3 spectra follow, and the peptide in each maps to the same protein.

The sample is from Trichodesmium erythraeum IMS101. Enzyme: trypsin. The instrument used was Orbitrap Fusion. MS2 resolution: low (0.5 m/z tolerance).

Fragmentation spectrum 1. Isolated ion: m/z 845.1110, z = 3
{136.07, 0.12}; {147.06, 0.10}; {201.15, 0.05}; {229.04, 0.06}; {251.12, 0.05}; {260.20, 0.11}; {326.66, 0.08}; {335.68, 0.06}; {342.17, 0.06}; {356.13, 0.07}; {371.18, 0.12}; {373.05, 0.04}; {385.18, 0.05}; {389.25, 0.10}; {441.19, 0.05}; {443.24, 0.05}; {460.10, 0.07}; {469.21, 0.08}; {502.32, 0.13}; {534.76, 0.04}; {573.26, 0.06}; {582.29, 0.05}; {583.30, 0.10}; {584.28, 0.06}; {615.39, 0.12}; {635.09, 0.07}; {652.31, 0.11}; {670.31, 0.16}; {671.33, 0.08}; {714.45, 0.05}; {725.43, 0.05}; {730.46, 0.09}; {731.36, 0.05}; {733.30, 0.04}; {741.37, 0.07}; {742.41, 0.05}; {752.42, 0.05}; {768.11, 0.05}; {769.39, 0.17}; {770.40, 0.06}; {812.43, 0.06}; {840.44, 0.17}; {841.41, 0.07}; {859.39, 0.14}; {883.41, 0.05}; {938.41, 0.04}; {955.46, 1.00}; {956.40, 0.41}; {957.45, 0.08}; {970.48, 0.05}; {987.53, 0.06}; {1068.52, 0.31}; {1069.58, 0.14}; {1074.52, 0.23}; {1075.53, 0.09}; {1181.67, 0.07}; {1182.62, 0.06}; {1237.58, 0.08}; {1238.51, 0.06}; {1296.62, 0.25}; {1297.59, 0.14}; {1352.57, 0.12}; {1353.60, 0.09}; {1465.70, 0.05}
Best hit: RAQINSVADLLDYSQEDLLEIK
Confidence: high, 99%
Other contenders: none in contention
What each peak is: {"136.07": "immonium Y", "147.06": "y1", "260.20": "y2", "335.68": "b6++", "356.13": "b3", "371.18": "y3-H2O", "385.18": "b7++", "389.25": "y3", "469.21": "b4", "502.32": "y4", "534.76": "b10++", "582.29": "b11-H2O++", "583.30": "b5", "615.39": "y5", "652.31": "b6-H2O", "670.31": "b6", "671.33": "b6 M+1", "730.46": "y6 or b13++", "733.30": "y12++", "741.37": "a7", "752.42": "b7-NH3", "769.39": "b7", "770.40": "b7 M+1", "812.43": "a8", "840.44": "b8", "859.39": "y7", "883.41": "y15++", "938.41": "b9-NH3", "955.46": "b9", "956.40": "b9 M+1", "970.48": "y8-NH3", "987.53": "y8", "1068.52": "b10", "1069.58": "b10 M+1", "1074.52": "y9", "1075.53": "y9 M+1", "1181.67": "b11", "1182.62": "b11 M+1", "1237.58": "y10", "1238.51": "y10 M+1", "1296.62": "b12", "1297.59": "b12 M+1", "1352.57": "y11", "1353.60": "y11 M+1", "1465.70": "y12"}

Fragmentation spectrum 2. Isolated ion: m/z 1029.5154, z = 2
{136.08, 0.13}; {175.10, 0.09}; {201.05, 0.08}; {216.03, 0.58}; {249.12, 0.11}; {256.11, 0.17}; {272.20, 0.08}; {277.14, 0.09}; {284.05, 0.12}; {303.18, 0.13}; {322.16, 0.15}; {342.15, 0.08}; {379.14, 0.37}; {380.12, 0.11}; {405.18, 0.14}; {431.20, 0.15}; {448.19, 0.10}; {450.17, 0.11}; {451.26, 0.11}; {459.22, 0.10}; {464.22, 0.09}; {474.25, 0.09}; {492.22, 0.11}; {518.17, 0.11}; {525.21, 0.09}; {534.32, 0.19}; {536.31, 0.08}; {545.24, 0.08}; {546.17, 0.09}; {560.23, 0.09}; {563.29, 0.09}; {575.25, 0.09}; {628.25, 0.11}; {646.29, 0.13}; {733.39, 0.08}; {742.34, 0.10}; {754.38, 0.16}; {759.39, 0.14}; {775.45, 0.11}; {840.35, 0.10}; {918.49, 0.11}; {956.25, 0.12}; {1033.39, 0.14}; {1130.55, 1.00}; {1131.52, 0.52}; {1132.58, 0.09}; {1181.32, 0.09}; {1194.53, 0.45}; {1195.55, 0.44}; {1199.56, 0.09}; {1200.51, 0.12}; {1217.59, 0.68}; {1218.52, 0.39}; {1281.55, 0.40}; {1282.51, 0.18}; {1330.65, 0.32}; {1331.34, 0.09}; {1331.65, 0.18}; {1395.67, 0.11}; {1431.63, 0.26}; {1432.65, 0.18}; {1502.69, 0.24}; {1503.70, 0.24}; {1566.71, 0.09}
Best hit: SQYIATLSPGSILEM(+15.99)EFR
Confidence: high, 99%
Other contenders: none in contention
What each peak is: {"136.08": "immonium Y", "175.10": "y1", "216.03": "b2", "322.16": "y2", "379.14": "b3", "380.12": "b3 M+1", "464.22": "a4", "474.25": "b4-H2O", "492.22": "b4", "545.24": "b5-H2O", "546.17": "b5-NH3", "563.29": "b5", "646.29": "b6-H2O", "759.39": "b7-H2O", "840.35": "y6", "1194.53": "y10", "1200.51": "b12-H2O", "1281.55": "y11", "1282.51": "y11 M+1", "1566.71": "y14"}

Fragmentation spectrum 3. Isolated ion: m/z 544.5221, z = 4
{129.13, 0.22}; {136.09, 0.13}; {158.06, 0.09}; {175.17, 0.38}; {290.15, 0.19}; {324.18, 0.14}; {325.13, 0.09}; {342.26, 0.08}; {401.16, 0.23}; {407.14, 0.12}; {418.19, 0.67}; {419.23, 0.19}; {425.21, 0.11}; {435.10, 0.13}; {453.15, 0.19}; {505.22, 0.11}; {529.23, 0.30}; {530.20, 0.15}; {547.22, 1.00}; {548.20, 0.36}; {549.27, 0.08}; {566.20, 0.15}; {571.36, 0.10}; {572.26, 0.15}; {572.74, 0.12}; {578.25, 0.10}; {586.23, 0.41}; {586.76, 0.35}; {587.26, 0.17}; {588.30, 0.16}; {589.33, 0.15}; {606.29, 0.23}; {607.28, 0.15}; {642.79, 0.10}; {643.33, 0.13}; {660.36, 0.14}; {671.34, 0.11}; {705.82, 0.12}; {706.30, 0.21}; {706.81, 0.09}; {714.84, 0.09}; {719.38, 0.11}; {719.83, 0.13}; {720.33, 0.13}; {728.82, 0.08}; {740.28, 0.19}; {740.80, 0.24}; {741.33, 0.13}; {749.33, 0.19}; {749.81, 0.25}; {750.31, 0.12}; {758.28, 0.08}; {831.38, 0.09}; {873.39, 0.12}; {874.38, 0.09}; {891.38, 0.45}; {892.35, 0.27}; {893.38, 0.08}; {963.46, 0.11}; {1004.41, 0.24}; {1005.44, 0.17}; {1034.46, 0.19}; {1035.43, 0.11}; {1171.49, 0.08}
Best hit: KVNYTIEDAHIGSSLEQDR
Confidence: high, 99%
Other contenders: none in contention
What each peak is: {"136.09": "immonium Y", "158.06": "y1-NH3", "175.17": "y1", "290.15": "y2", "324.18": "b3-H2O", "342.26": "b3", "401.16": "y3-NH3", "418.19": "y3", "419.23": "y3 M+1", "505.22": "b4", "529.23": "y4-H2O", "547.22": "y4", "548.20": "y4 M+1", "571.36": "y10++", "586.23": "b10++", "606.29": "b5", "642.79": "b11++", "660.36": "y5", "671.34": "b12++", "705.82": "b13-H2O++", "714.84": "b13++", "719.38": "b6", "728.82": "y13++", "749.33": "b14-H2O++", "758.28": "b14++", "831.38": "b7-NH3", "873.39": "y8-H2O", "891.38": "y8", "892.35": "y8 M+1", "963.46": "b8", "1004.41": "y9", "1005.44": "y9 M+1", "1034.46": "b9", "1035.43": "b9 M+1", "1171.49": "b10"}

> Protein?
DNA-directed RNA polymerase subunit alpha (rpoA, Q110D1).

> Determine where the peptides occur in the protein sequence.
SQYIATLSPGSILEMEFR (124-141), KVNYTIEDAHIGSSLEQDR (175-193), RAQINSVADLLDYSQEDLLEIK (262-283).

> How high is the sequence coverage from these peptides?
The peptides cover 59 of the 314 residues, i.e. 19%.